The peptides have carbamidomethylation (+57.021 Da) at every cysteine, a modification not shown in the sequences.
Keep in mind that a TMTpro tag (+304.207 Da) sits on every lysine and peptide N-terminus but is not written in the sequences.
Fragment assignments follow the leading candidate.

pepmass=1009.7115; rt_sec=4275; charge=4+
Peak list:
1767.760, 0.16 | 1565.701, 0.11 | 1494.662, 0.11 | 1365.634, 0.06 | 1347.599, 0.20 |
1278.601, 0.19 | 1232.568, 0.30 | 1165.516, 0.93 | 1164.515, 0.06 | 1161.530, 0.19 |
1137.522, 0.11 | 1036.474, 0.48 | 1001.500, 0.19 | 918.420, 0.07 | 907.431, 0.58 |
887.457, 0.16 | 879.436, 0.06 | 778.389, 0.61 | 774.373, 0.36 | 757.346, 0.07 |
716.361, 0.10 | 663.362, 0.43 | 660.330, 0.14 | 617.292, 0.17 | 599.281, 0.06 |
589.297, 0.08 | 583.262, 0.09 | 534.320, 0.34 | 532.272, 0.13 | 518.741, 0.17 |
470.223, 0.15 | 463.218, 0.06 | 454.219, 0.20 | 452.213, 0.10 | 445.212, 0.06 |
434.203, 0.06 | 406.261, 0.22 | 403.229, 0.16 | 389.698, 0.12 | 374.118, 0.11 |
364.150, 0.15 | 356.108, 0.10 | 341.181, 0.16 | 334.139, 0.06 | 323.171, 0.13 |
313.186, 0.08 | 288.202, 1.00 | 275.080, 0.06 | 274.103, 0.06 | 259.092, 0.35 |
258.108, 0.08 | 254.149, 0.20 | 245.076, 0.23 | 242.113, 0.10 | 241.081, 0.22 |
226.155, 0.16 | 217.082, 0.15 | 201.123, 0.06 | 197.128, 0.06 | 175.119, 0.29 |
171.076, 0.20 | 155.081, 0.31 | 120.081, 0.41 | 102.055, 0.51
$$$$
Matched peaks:
m/z 288.20: y2
m/z 1165.52: b7
m/z 778.39: b4
m/z 907.43: b5
m/z 102.06: E immonium
m/z 1036.47: b6
m/z 663.36: b3
m/z 120.08: F immonium
m/z 774.37: y6
m/z 259.09: internal EE
m/z 534.32: b2
m/z 155.08: internal PG
m/z 1232.57: y10
m/z 175.12: y1
m/z 245.08: internal ED
m/z 241.08: internal EE-18
m/z 406.26: b1
m/z 1347.60: y11
m/z 254.15: internal PGV
m/z 1161.53: y9
m/z 1001.50: y8
m/z 1278.60: b8
m/z 617.29: internal PGVSEF
m/z 1767.76: y15
m/z 887.46: y7
m/z 403.23: y3
m/z 341.18: internal SPGV
m/z 470.22: internal PGVSE
m/z 364.15: internal SEF
m/z 217.08: internal SE
m/z 660.33: y5
m/z 532.27: y4
m/z 374.12: internal EDE
m/z 1137.52: a7
m/z 1494.66: y12
m/z 1565.70: y13
m/z 242.11: internal SPG
m/z 356.11: internal EDE-18
m/z 258.11: internal QE
m/z 757.35: y6-17
m/z 274.10: internal SDA
m/z 275.08: internal CN
m/z 879.44: a5
m/z 334.14: internal DAF
m/z 463.22: internal VSEF
m/z 201.12: internal IS
m/z 1365.63: b9
Proposed sequence: TQEDEEEISTSPGVSEFVSDAFDACNLNQEDLR
Certainty: 0.99
PTMs: only the fixed ones
Chemical formula: C162[13C]7H260N42[15N]2O68S
Calculated monoisotopic mass: 4034.8136 Da
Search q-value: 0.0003
Protein: Synapse-associated protein 1 (SYAP1, Q96A49)
Residues: 259-291
Measured neutral mass: 4034.817 Da
Order taken from the database: T10-V18, S19-D20

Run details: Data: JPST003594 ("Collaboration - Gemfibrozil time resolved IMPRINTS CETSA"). organism=Homo sapiens. Sample details: strain: PC3; fraction: 18. Peptides were generated by digestion with trypsin. Fragmentation by HCD; spectra measured on Q Exactive.